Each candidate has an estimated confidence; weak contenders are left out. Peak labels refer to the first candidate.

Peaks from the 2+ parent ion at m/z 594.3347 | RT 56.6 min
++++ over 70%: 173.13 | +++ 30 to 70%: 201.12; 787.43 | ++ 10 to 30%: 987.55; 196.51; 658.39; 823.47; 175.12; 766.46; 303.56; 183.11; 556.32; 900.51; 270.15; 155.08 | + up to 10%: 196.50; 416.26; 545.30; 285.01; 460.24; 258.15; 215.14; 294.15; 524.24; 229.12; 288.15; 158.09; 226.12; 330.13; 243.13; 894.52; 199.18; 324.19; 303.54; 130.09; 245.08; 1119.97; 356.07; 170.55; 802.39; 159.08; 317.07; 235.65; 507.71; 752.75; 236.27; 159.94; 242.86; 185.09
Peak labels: y1 +R (175.12) | y3 +QL (416.26) | y4 +E (545.30) | y5 +L (658.39) | y6 +E (787.43) | y7 +L (900.51) | y8 +S (987.55) | b2 +SL (201.12) | b3 +S (288.15) | y1-NH3 (158.09) | b2-H2O (183.11) | b3-H2O (270.15) | a2 (173.13) | internal LE-CO (215.14) | internal LE (243.13)
Top hit: SLSLELEQLR 99%
PTMs: none | Chemical formula: C51H90N14O18 | Calculated mass: 1186.6558 Da | Backbone bonds with an ion: 7 of 9 | From protein: Collagen type V alpha 3 chain (COL5A3, A0A9L0S3F4) | Residues: 1523-1532 | Observed mass: 1186.655 Da | Order taken from the database: S1-L2, Q8-L9

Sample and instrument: Source species: Equus caballus. The sample: material: dentin. Digested with trypsin. Recorded on Q Exactive HF.